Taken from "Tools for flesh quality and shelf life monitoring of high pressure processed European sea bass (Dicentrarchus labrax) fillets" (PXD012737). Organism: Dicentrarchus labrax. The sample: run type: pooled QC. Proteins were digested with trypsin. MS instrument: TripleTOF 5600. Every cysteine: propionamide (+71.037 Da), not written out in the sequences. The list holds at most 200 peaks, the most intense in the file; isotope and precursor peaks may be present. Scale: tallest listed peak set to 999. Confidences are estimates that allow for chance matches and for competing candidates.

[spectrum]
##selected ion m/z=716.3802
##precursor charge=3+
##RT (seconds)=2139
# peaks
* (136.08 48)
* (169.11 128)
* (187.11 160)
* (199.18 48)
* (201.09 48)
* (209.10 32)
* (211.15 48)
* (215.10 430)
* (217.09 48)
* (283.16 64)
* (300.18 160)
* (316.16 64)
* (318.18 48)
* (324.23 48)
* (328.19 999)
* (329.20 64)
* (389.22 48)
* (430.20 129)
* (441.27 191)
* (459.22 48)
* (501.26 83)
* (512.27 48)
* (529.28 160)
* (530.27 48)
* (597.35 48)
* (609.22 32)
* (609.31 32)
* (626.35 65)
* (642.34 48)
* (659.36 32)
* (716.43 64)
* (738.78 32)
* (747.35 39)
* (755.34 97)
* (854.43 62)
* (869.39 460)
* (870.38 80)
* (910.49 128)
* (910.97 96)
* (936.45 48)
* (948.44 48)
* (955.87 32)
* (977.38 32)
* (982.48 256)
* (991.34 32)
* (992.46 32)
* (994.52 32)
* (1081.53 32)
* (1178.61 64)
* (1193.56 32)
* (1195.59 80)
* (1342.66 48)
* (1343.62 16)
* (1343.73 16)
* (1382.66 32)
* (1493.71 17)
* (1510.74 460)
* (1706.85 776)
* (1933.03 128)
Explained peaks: 755.34 y(8), 869.39 y(9), 982.48 y(10), 1195.59 y(12), 1342.66 y(13), 1510.74 y(15), 1706.85 y(17), 910.49 y(18)++, 328.19 b(3), 441.27 b(4), 1493.71 y(15)-NH3, 747.35 y(15)-NH3++, 211.15 internal LP
Sequence: DLVLPVPAFNVINGGSHAGNR (fairly high)
PTMs: none
Elemental formula: C95H151N29O28
Calculated monoisotopic mass: 2146.1283 Da
Bonds covered: 8 of 20
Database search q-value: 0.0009
Measured neutral mass: 2146.119 Da
Residues the ladder does not order: D1-V3, P5-V6, P7-A8, N10-V11, G14-R21